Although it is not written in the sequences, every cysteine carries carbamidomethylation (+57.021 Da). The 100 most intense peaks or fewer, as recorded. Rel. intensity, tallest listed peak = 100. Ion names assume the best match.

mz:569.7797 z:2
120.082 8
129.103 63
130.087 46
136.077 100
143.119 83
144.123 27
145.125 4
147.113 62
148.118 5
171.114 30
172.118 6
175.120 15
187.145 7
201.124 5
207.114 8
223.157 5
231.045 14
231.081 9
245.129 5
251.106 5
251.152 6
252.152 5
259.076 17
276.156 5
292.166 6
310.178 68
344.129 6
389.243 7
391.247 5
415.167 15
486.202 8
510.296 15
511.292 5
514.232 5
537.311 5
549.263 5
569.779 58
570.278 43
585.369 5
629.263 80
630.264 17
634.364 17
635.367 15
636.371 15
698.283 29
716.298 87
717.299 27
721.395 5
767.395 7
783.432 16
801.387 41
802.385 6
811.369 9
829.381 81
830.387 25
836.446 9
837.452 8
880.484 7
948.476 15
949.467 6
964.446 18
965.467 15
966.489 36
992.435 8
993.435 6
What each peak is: y1 +K (147.113), y2 +Y (310.178), y4 +SL (510.296), y7 +AAD (767.395), y8 +I (880.484), b2 +M(ox)E(-h2o) (259.076), b5 +IAA (514.232), b6 +D (629.263), b7 +S (716.298), b8 +L (829.381), b9 +Y (992.435), y1-H2O (129.103), y1-NH3 (130.087), y2-H2O (292.166), b7-H2O (698.283), b8-H2O (811.369), a2 (231.081), a8 (801.387), a9 (964.446), parent^2 (569.779), int SL (201.124), Y immonium (136.077), y1+i (148.118), parent^2+i (570.278), b6+i (630.264), b7+i (717.299), a8+i (802.385), b8+i (830.387), b9+i (993.435)
Ranking: {"M(ox)E(-h2o)IAADSLYK": "90%"}
Chemical formula: C50H79N11O17S
Mass error: +6.3 ppm
Explained intensity: 68%
Bonds covered: 7 of 9
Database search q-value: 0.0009
Neutral mass: 1137.545 Da
Residues the ladder does not order: M1-E2

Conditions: Sample origin: Arabidopsis thaliana. Sample conditions: strain: Col-0; genotype: wild type; material: seedlings (cotyledons); treatment: lincomycin; time: 6 days after sowing; extract: soluble protein fraction. The proteins were cleaved with trypsin. The spectra were recorded on Q Exactive.